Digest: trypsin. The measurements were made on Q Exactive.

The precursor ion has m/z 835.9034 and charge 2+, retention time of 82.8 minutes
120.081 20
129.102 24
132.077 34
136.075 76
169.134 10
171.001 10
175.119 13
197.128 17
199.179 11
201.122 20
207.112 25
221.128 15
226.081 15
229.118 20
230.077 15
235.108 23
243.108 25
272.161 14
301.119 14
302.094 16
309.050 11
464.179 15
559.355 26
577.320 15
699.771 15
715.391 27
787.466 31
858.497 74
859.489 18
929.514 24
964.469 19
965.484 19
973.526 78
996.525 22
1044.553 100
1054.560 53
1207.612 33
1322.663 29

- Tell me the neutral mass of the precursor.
  With 1.00728 as the proton mass, (m/z − 1.00728) × 2 = 1669.792 Da.

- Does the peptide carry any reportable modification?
  Nope.

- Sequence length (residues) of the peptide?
  Its length is 15 residues.

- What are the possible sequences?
  YANDYADALDLLASR
How sure: 0.99
Runners-up: nothing close

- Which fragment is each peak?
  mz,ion
175.119,y1
559.355,y5
787.466,y7
858.497,y8
973.526,y9
1044.553,y10
1207.612,y11
1322.663,y12
235.108,b2
464.179,b4
207.112,a2
201.122,internal-LD-28
229.118,internal-LD
230.077,internal-ND
272.161,internal-LAS
136.075,immonium Y

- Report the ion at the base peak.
  The signal at m/z 1044.553 corresponds to y10, namely the last 10 residues (ADALDLLASR), charge 1+.

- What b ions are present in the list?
  b2 and b4.

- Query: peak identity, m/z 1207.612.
  The identity of the m/z 1207.612 peak is y11: the last 11 residues (YADALDLLASR), charge 1+.

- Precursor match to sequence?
  Theory gives m/z 835.9047; the error is then -1.5 ppm.